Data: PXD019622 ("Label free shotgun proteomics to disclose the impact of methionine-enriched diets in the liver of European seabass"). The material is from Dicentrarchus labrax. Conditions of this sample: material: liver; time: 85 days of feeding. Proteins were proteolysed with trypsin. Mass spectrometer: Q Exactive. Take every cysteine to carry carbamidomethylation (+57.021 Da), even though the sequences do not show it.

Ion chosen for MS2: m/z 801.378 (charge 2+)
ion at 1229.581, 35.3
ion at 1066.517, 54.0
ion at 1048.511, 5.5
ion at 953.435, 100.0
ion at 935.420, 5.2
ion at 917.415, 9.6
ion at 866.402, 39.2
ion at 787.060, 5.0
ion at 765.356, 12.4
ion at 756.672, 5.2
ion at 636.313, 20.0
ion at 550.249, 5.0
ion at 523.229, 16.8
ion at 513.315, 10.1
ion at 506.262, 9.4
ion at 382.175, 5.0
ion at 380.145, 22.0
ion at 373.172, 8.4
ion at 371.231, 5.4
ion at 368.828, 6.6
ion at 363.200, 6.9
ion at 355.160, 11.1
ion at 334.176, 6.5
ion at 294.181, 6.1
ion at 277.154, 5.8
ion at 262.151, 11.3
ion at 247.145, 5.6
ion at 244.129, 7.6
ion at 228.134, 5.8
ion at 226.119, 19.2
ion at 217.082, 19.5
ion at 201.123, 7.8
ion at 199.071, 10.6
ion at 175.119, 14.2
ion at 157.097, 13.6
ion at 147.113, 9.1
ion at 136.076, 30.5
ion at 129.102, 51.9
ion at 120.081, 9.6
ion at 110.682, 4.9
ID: GVSEYLSTEICTSR (confidence 99%)
Mods: only the fixed ones
Formula: C66H108N18O26S
Monoisotopic mass: 1600.7403 Da
Explained intensity: 83%
Neutral mass: 1600.741 Da
Labelled peaks:
y1 +R	175.119
y2 +S	262.151
y3 +T	363.200
y4 +C	523.229
y5 +I	636.313
y6 +E	765.356
y7 +T	866.402
y8 +S	953.435
y9 +L	1066.517
y10 +Y	1229.581
b2 +GV	157.097
b3 +S	244.129
b4 +E	373.172
y8-H2O	935.420
y9-H2O	1048.511
b3-H2O	226.119
b4-H2O	355.160
a2	129.102
SE-H2O internal	199.071
LS internal	201.123
SE internal	217.082
YL internal	277.154
SEY internal	380.145
imm(Y)	136.076